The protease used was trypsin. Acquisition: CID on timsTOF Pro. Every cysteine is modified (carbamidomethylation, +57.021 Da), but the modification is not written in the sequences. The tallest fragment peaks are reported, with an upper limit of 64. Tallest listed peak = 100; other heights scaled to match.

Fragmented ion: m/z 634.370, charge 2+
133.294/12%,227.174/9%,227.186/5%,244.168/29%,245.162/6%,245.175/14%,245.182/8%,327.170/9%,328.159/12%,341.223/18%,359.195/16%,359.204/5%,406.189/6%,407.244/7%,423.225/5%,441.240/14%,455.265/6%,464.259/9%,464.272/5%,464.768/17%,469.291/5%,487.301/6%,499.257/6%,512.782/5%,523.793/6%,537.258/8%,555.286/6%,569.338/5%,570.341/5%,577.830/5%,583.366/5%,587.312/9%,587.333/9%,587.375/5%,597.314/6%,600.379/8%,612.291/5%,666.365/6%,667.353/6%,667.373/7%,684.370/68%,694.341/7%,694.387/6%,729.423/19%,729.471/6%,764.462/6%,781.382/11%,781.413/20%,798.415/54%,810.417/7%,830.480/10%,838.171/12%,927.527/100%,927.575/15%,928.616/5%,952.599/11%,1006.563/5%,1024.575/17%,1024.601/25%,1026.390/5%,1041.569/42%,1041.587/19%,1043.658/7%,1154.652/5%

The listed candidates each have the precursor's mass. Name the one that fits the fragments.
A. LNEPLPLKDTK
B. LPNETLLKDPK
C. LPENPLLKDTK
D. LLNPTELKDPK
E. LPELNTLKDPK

Option D, LLNPTELKDPK. Count the b and y ions that match: 2 for A, 8 for B, 3 for C, 13 for D and 8 for E.

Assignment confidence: near certain, 99%
Annotated peaks: 227.174 b2, 244.168 y2, 341.223 b3, 359.195 y3, 441.240 internal-PTEL, 455.265 y8-H2O++, 464.259 y8++, 487.301 y4, 512.782 b9++, 569.338 internal-PTELK, 577.830 y10++, 600.379 y5, 729.423 y6, 830.480 y7, 927.527 y8, 1006.563 b9-H2O, 1024.575 b9, 1041.569 y9, 1154.652 y10